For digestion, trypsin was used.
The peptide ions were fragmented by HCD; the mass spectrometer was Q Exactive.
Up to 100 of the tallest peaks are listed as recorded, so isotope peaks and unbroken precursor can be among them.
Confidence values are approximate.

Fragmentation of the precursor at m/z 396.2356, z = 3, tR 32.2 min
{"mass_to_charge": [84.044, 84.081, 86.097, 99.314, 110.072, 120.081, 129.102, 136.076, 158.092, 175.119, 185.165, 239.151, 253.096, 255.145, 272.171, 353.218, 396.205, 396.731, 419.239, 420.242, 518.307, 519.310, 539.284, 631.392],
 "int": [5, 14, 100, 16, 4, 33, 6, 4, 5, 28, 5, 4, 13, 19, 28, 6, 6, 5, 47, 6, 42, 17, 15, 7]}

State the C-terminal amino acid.
R, arginine.

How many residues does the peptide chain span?
Length: 10 residues.

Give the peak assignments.
84.044 -> Imm-E-H2O, 84.081 -> Imm-K-NH3, 86.097 -> Imm-L/I, 120.081 -> b2-H2O++, 158.092 -> y1-NH3, 175.119 -> y1, 239.151 -> b2-H2O, 255.145 -> y2-NH3, 272.171 -> y2, 419.239 -> y3, 420.242 -> y3 iso1, 518.307 -> y4, 519.310 -> y4 iso1, 539.284 -> b5-NH3, 631.392 -> y5

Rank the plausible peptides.
QKGEILVFPR
Match confidence: 0.99

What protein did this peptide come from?
Pleiotropic ABC efflux transporter of multiple drugs (PDR5, P33302), residues 801 to 810.

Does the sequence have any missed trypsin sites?
The number of missed sites is 1: after K2.

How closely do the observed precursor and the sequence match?
Since the calculated m/z is 396.2363, the error works out to -1.7 ppm.

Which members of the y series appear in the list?
y1, y2, y3, y4 and y5.